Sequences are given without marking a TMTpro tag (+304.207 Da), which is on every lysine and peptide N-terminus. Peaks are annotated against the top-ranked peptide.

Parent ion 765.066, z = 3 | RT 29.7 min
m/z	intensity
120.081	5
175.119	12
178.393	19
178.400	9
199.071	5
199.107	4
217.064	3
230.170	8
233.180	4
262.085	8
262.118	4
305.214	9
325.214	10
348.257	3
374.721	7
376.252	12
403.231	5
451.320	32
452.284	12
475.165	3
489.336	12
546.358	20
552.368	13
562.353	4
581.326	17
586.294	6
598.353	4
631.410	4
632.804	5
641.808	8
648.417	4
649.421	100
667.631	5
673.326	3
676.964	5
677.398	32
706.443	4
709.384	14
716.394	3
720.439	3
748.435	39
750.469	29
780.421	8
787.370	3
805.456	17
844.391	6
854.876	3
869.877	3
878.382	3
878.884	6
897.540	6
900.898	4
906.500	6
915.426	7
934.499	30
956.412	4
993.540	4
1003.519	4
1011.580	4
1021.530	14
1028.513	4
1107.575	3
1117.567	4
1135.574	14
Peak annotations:
y1 +K 451.320
y2 +T 552.368
y3 +P 649.421
y3^2 325.214
y4 +T 750.469
y5 +F 897.540
y6 +N 1011.580
b1 +A 376.252
b2 +L 489.336
b3 +G 546.358
b4 +M 677.398
b5 +A 748.435
b6 +G 805.456
b7 +E 934.499
b8 +S 1021.530
b9 +N 1135.574
y3-H2O 631.410
b8-H2O 1003.519
b9-H2O 1117.567
a1 348.257
a5 720.439
a7 906.500
a8 993.540
a9 1107.575
int(TP) 199.107
int(NM(+15.99)) 262.085
int(NF) 262.118
immonium F 120.081
cleaved tag 305.214
Candidate: ALGMAGESNM(+15.99)NFTPTK
Estimated probability: 99%
Runners-up: none
Elemental formula: C86[13C]14H163N21[15N]4O31S2 | Monoisotopic mass: 2292.1739 Da | Explained intensity: 67% | Backbone bonds with an ion: 15 of 15 | Species: Saccharomyces cerevisiae | Measured neutral mass: 2292.176 Da | Order not shown by the fragments: none

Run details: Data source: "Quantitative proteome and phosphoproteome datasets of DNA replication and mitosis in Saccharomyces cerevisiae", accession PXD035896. In terms of species, the sample is from Saccharomyces cerevisiae. The study profiles proteome and phosphoproteome changes during S-phase progression and mitotic arrest in budding yeast. Triplicate cultures were synchronized in G1 with alpha factor and released into fresh medium (harvested at 30 and 40 min, early and late S-phase) or into nocodazole (harvested at 90 min, mitotic arrest). Samples were multiplexed with TMT isobaric tags. The peptides result from digestion with trypsin. Fragmentation = HCD.